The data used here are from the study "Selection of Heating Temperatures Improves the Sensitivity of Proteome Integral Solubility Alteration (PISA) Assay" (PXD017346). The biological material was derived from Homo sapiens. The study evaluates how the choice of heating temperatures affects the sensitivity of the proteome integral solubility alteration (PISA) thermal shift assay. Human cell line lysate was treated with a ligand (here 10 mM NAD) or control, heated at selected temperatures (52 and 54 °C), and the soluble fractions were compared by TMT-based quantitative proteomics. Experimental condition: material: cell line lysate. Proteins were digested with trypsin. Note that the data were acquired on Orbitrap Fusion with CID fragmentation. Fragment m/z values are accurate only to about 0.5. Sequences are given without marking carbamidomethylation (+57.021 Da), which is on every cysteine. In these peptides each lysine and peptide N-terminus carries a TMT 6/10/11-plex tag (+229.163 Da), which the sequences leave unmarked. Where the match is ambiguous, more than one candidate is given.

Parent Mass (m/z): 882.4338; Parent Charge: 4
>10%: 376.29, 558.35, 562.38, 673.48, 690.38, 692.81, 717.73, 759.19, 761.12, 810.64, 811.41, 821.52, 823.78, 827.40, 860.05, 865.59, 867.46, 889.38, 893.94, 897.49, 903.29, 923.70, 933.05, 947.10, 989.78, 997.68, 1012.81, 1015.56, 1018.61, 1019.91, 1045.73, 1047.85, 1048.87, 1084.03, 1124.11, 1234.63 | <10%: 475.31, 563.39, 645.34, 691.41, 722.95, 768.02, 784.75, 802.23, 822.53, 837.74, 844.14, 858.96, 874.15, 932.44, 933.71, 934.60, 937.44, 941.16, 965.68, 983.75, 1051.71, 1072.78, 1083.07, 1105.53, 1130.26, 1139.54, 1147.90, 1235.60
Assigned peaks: none made
Top hit: unknown